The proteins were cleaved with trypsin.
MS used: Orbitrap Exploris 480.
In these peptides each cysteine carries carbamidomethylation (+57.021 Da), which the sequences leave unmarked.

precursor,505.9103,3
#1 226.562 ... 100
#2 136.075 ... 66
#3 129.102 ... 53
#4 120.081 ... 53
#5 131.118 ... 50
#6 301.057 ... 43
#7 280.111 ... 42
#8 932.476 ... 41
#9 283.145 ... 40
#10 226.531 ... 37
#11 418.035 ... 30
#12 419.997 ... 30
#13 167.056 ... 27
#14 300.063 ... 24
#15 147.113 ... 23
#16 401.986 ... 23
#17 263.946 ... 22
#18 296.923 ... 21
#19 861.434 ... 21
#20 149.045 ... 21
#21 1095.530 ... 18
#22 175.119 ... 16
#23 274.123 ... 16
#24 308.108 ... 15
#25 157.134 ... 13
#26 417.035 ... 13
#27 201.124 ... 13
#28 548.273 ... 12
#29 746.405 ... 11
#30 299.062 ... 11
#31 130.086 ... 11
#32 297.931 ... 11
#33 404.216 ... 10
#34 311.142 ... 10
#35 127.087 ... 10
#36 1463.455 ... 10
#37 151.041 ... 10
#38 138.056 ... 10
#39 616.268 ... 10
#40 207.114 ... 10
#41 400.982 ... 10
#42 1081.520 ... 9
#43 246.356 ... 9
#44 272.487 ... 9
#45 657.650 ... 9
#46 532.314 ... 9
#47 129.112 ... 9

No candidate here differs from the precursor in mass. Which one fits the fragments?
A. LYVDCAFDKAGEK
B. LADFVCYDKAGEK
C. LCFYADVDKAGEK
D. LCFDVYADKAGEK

Answer: C
Matched fragment ions of the b and y series: 3 for A, 3 for B, 9 for C and 6 for D.

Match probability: 99%
Peak identities: 120.081 -> immonium F; 129.102 -> y1-H2O; 130.086 -> y1-NH3; 136.075 -> immonium Y; 147.113 -> y1; 274.123 -> b2; 404.216 -> y4; 532.314 -> y5; 548.273 -> y10^2+; 746.405 -> y7; 861.434 -> y8; 932.476 -> y9; 1095.530 -> y10